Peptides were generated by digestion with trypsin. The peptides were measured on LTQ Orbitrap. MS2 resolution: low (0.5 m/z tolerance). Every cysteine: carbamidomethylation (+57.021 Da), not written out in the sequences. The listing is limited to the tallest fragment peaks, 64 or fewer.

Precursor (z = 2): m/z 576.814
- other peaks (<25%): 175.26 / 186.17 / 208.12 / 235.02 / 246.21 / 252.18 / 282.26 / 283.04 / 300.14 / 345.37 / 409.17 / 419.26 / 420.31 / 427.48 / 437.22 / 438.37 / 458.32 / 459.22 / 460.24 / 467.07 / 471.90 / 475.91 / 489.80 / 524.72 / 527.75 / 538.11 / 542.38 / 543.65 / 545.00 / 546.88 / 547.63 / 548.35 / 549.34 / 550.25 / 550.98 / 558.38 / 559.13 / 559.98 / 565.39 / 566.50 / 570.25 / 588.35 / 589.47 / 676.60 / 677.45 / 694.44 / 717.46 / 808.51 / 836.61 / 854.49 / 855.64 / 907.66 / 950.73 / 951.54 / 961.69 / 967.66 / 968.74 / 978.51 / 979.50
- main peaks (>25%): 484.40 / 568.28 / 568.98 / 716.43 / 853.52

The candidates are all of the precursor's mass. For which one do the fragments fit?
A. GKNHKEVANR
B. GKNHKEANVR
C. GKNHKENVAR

C - GKNHKENVAR. Matches among the b and y ions: 17 for A, 17 for B and 21 for C.

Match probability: 99%
Annotated peaks: 175.26 = y1, 246.21 = y2, 459.22 = y4, 588.35 = y5, 716.43 = y6, 853.52 = y7, 427.48 = y7^2, 967.66 = y8, 484.40 = y8^2, 186.17 = b2, 300.14 = b3, 437.22 = b4, 565.39 = b5, 694.44 = b6, 978.51 = b9, 570.25 = y5-H2O, 282.26 = b3-H2O, 419.26 = b4-H2O, 409.17 = a4, 568.28 = precursor-H2O^2, 438.37 = b4+i, 460.24 = y4+i, 566.50 = b5+i, 589.47 = y5+i, 717.46 = y6+i, 854.49 = y7+i, 968.74 = y8+i, 979.50 = b9+i